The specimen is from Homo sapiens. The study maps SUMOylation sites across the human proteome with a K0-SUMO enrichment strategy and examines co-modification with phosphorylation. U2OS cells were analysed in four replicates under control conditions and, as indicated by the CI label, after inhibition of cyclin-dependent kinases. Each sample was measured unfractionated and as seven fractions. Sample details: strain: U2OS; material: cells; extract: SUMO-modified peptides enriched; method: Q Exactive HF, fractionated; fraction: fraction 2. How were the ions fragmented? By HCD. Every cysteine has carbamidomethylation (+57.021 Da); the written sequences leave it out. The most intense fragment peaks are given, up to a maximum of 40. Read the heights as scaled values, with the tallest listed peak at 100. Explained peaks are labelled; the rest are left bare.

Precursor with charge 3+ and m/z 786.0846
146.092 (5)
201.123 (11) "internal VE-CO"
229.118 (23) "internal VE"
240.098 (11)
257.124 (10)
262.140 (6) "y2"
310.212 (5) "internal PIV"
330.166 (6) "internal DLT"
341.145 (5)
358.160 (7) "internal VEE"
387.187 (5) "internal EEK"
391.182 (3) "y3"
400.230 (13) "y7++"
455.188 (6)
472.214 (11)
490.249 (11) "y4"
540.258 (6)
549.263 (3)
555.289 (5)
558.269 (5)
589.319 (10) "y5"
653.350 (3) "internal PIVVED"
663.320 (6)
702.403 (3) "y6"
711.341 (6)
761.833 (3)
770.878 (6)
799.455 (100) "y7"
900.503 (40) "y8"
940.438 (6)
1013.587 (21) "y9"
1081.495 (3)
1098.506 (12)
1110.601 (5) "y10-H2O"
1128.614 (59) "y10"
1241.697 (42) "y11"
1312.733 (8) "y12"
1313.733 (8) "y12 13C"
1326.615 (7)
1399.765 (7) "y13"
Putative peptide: DVEKVEEKSAIDLTPIVVEDK
Match confidence: high
Monoisotopic mass: 2355.2421 Da
Precursor mass error: -4.3 ppm
Protein match: Chromodomain-helicase-DNA-binding protein 4 (CHD4, Q14839)
Measured neutral mass: 2355.232 Da